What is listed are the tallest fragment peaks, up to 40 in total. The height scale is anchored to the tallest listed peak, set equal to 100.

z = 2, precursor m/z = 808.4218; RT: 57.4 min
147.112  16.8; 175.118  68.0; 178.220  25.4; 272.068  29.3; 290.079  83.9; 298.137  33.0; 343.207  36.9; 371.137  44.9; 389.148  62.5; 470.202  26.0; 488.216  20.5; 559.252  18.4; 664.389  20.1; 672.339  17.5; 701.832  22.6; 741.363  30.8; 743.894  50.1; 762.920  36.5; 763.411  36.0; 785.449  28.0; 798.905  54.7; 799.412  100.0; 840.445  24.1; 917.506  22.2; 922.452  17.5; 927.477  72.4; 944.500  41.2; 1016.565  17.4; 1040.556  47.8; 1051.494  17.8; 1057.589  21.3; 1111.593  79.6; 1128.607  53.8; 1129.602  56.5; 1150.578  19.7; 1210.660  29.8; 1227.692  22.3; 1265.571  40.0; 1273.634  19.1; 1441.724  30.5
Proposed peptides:
#1 EC(+57.02)VVALSVVC(+57.02)RPAR | 99%
Precursor mass error: -2.7 ppm; Share of listed intensity explained: 64%; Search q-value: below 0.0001; Observed mass: 1614.829 Da; Order not shown by the fragments: S7-R11, P12-A13
Labelled peaks:
ion	m/z
y1	175.12
y3	343.21
y8	944.50
y9	1057.59
y11	1227.69
y13^2	743.89
b2	290.08
b3	389.15
b4	488.22
b5	559.25
b6	672.34
b11	1273.63
b13	1441.72
y8-17	927.48
y9-17	1040.56
y10-17	1111.59
y11-17	1210.66
b2-18	272.07
b3-18	371.14
b4-18	470.20
b7-18	741.36
precursor-18^2	799.41

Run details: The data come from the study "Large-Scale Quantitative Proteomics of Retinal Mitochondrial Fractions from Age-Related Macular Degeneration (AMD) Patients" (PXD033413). The sample comes from Homo sapiens. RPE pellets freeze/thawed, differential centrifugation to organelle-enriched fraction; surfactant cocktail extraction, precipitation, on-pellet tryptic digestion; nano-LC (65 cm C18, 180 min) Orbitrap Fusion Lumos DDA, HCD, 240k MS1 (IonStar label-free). The sample: material: retinal pigment epithelium, organelle-enriched fraction; clinical group: early AMD (Minnesota Grading System stage 2). Digestion of the proteins employed trypsin. The mass spectrometer used for acquisition was Orbitrap Fusion Lumos.